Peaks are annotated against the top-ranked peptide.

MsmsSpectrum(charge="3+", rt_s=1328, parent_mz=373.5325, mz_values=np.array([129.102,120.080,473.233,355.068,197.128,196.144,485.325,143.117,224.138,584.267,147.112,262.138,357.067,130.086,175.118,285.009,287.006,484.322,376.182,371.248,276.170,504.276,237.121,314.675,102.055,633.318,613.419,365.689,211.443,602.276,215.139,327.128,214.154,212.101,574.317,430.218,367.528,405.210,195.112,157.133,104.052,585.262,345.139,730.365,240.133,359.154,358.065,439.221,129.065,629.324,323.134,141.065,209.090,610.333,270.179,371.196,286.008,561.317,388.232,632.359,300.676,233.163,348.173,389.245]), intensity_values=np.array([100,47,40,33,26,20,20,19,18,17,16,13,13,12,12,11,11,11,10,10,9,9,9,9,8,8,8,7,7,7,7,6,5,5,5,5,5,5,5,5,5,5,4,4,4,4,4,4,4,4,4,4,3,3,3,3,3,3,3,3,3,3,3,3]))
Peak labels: y1+ +K (147.112), y2+ +D (262.138), y3+ +N (376.182), y4+ +P (473.233), y4++ (237.121), y5+ +E (602.276), y6+ +K (730.365), y6++ (365.689), y7++ +F (439.221), y1-H2O+ (129.102), y1-NH3+ (130.086), y3-NH3+ (359.154), y5-H2O+ (584.267), y7-H2O++ (430.218), b2-H2O+ (224.138), b5-NH3+ (629.324), b5-H2O++ (314.675), a2+ (214.154), precursor-H2O+++ (367.528), internal PND (327.128), internal FKE (405.210), imm(E) (102.055), imm(F) (120.080)
Peptide: QLFKEPNDK - firm
Modified residues: none
Precursor mass error: -1.0 ppm
Explained intensity: 53%
Bond coverage: 7 of 8
Residues whose order the peaks leave open: Q1-L2

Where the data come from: Enzyme: trypsin. Spectrometer: Q Exactive HF.